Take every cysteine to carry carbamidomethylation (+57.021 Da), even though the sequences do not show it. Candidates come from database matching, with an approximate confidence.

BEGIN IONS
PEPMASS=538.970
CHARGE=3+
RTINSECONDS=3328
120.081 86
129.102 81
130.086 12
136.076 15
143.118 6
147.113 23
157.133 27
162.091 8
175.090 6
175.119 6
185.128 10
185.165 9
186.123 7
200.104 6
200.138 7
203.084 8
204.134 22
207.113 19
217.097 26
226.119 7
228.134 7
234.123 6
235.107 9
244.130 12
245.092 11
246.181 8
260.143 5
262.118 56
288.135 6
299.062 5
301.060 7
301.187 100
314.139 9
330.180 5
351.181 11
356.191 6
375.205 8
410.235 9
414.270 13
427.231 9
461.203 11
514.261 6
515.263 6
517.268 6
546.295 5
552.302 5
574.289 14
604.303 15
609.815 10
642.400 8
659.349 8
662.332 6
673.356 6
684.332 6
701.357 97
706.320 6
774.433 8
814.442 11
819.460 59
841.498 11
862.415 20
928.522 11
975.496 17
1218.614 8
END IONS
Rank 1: AIIVDKLGVDESEVK
Confidence: 0.90
Could also be: none in contention
PTMs: none | Matched intensity: 22% | Bonds covered: 9 of 14 | Protein: Acyl carrier protein (acpP, D8DXQ0) | Position in protein: 10-24 | Taxon: Segatella baroniae | Measured neutral mass: 1613.888 Da | Order not fixed by the main ion series: A1-I2, G8-V9, D10-E13
Interpreted peaks: y1-H2O (129.102), y1-NH3 (130.086), y1 (147.113), a2 (157.133), b2 (185.128), y2 (246.181), y10++ (552.302), y11++ (609.815), y12++ (659.349), y6 (706.320), y8 (862.415), y9 (975.496), y11 (1218.614)
Probable second peptide in the scan: FNLPSVNRE/2 at m/z 538.28, with b2 (262.118), b3 (375.205), y5 (604.303), y6 (701.357), y7 (814.442)

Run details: The sample derives from Segatella baroniae B14. Recorded for this sample: strain: B14; material: cells; medium: M2-B. Digestion enzyme: trypsin. Instrument and fragmentation method: Q Exactive HF, HCD.